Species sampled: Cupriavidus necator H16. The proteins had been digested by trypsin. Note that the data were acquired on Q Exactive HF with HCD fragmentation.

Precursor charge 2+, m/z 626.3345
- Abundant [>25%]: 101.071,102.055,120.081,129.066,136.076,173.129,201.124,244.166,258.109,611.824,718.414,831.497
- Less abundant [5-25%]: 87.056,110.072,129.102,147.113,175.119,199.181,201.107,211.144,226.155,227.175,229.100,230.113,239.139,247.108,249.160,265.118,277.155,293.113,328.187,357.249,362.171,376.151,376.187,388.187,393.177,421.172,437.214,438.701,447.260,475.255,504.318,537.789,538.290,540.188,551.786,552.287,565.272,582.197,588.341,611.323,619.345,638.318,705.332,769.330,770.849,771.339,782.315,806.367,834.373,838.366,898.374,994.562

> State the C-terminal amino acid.
Lysine, written K.

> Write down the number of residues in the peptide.
Number of residues: 11.

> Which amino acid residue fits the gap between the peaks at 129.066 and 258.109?
The step is 129.043; glutamate (E) has residue mass 129.043 and matches it.

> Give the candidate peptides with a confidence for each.
1. GAEYIVDFLPK - 0.99

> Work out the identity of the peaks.
a2 101.071; Imm-E 102.055; Imm-F 120.081; b2 129.066; y1-H2O 129.102; Imm-Y 136.076; y1 147.113; internal LP 211.144; y2-H2O 226.155; a3 230.113; y2 244.166; internal YI-CO 249.160; b3 258.109; internal EY-CO 265.118; internal YI 277.155; internal EY 293.113; internal IVD 328.187; y3 357.249; internal VDF 362.171; internal DFL 376.187; a4 393.177; b4 421.172; internal IVDF 475.255; y4 504.318; y5 619.345; y6 718.414; y7 831.497; y8 994.562

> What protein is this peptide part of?
Nitrogen regulatory protein PII (glnK, Q0KEV0), residues 48 to 58.

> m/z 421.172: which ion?
The peak at m/z 421.172 belongs to b4, i.e. the first 4 residues (GAEY), charge 1+.

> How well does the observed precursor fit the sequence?
The calculated m/z comes out at 626.3346, for an error of -0.2 ppm.